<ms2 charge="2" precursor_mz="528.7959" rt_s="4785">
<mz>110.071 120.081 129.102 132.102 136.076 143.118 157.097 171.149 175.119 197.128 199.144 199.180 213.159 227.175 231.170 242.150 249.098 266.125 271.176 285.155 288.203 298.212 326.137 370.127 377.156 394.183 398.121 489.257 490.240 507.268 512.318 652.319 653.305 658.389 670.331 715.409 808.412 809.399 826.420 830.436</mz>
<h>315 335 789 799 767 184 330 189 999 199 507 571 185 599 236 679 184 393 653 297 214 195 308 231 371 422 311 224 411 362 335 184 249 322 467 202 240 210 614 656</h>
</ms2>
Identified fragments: y1 = 132.102, int(VG-CO) = 129.102, imm Y = 136.076, int(QL) = 242.150, b7 = 826.420, b5 = 670.331, b3 = 394.183, b4-NH3 = 490.240, b2 = 266.125, b3-NH3 = 377.156, b4 = 507.268, int(VG) = 157.097, imm H = 110.071, b5-NH3 = 653.305, b7-H2O = 808.412, y2 = 231.170, b4-H2O = 489.257, b7-NH3 = 809.399, y2-H2O = 213.159, b2-NH3 = 249.098, b5-H2O = 652.319
Top hit: QHQLYVGVL
Est. probability: 0.99
Modifications: none | Elemental formula: C49H77N13O13 | Calculated mass: 1055.5764 Da | Error: +0.8 ppm | Share of listed intensity explained: 54% | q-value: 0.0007 | Protein's organism: Bos taurus | Observed mass: 1055.577 Da | Specificity: one end was not made by the enzyme

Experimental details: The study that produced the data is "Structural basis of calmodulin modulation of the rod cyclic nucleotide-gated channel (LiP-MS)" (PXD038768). Species of origin: Bos taurus. Protein digestion was performed with trypsin. Which instrument and fragmentation? Orbitrap Exploris 480 and HCD.